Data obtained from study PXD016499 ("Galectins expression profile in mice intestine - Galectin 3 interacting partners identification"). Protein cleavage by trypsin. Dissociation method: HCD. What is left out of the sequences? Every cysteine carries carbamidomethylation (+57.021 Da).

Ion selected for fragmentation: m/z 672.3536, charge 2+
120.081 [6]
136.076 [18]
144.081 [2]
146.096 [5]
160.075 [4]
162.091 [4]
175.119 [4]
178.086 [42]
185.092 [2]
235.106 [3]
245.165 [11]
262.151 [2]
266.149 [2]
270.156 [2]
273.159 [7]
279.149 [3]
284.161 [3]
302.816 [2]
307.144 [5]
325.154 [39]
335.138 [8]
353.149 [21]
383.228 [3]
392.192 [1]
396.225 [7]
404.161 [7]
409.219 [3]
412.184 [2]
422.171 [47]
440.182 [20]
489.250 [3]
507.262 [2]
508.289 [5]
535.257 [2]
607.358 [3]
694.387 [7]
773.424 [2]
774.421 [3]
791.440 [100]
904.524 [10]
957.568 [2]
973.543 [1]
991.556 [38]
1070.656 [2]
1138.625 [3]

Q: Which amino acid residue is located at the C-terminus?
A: The residue is arginine (R).

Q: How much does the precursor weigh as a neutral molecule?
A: Applying (m/z − 1.00728) × 2 yields 1342.693 Da.

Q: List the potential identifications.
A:
1. [Acetyl]-YFSLPSVVFSR - 0.85

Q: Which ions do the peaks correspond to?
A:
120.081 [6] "imm. F"
136.076 [18] "imm. Y"
144.081 [2] "?"
146.096 [5] "?"
160.075 [4] "?"
162.091 [4] "?"
175.119 [4] "y(1)"
178.086 [42] "a(1)"
185.092 [2] "internal-PS"
235.106 [3] "internal-FS"
245.165 [11] "?"
262.151 [2] "y(2)"
266.149 [2] "internal-PSV-H2O"
270.156 [2] "?"
273.159 [7] "?"
279.149 [3] "?"
284.161 [3] "internal-PSV"
302.816 [2] "?"
307.144 [5] "?"
325.154 [39] "a(2)"
335.138 [8] "b(2)-H2O"
353.149 [21] "b(2)"
383.228 [3] "internal-PSVV"
392.192 [1] "y(3)-NH3"
396.225 [7] "y(7)++"
404.161 [7] "?"
409.219 [3] "y(3)"
412.184 [2] "a(3)"
422.171 [47] "b(3)-H2O"
440.182 [20] "b(3)"
489.250 [3] "?"
507.262 [2] "?"
508.289 [5] "y(4)"
535.257 [2] "b(4)-H2O"
607.358 [3] "y(5)"
694.387 [7] "y(6)"
773.424 [2] "y(7)-H2O"
774.421 [3] "y(7)-NH3"
791.440 [100] "y(7)"
904.524 [10] "y(8)"
957.568 [2] "?"
973.543 [1] "y(9)-H2O"
991.556 [38] "y(9)"
1070.656 [2] "?"
1138.625 [3] "y(10)"

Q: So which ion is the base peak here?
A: m/z 791.440 is due to y(7), that is, the last 7 residues (PSVVFSR), charge 1+.

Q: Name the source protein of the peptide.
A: UDP-glucuronosyltransferase 1A7 (Ugt1a7, Q6ZQM8), residues 161 to 171.